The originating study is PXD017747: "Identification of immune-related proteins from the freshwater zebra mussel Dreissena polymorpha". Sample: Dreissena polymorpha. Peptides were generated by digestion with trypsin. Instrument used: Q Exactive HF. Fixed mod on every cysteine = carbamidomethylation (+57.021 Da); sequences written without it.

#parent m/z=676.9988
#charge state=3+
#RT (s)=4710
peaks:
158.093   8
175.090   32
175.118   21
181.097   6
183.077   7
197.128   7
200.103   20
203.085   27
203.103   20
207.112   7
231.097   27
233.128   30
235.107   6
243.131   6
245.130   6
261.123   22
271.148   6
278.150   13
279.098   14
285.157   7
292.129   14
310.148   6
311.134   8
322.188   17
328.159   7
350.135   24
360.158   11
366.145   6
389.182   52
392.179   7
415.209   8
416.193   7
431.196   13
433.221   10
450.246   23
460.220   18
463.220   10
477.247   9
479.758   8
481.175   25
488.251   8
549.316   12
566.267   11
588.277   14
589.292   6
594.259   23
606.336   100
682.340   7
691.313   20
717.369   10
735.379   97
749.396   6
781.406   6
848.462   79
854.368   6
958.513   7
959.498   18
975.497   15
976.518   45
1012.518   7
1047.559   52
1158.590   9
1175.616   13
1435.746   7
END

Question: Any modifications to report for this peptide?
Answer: None to report.

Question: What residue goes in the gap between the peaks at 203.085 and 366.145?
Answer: Observed 163.060, residue mass 163.063, matched to tyrosine (Y).

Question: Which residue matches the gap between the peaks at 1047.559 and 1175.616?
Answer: gap=128.057; residue=glutamine (Q); residue mass=128.059

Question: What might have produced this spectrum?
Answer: MAYDLPYQAQLEGVQFR
ID confidence: 99%

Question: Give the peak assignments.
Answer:
m/z 606.336: y5
m/z 735.379: y6
m/z 848.462: y7
m/z 389.182: internal PYQ
m/z 1047.559: y9
m/z 976.518: y8
m/z 175.090: a2
m/z 233.128: internal PY-CO
m/z 203.085: b2
m/z 481.175: b4
m/z 350.135: internal AYD
m/z 594.259: b5
m/z 450.246: y3
m/z 261.123: internal PY
m/z 175.118: y1
m/z 200.103: internal QA
m/z 691.313: b6
m/z 959.498: y8-NH3
m/z 460.220: internal PYQA
m/z 322.188: y2
m/z 279.098: internal YD
m/z 588.277: internal PYQAQ
m/z 292.129: internal YQ
m/z 1175.616: y10
m/z 549.316: y4
m/z 566.267: a5
m/z 433.221: y3-NH3
m/z 717.369: y6-H2O
m/z 463.220: internal AYDL
m/z 1158.590: y10-NH3
m/z 158.093: y1-NH3
m/z 479.758: y8-H2O^2
m/z 328.159: internal QAQ
m/z 207.112: internal AY-CO
m/z 392.179: internal YDL
m/z 958.513: y8-H2O
m/z 285.157: internal GVQ
m/z 854.368: b7
m/z 366.145: b3
m/z 235.107: internal AY

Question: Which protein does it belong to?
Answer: Reelin (DPMN_131701, A0A9D4FR46), residues 2215 to 2231.

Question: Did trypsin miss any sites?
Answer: None present.

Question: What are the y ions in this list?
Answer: y1, y2, y3, y4, y5, y6, y7, y8, y9 and y10.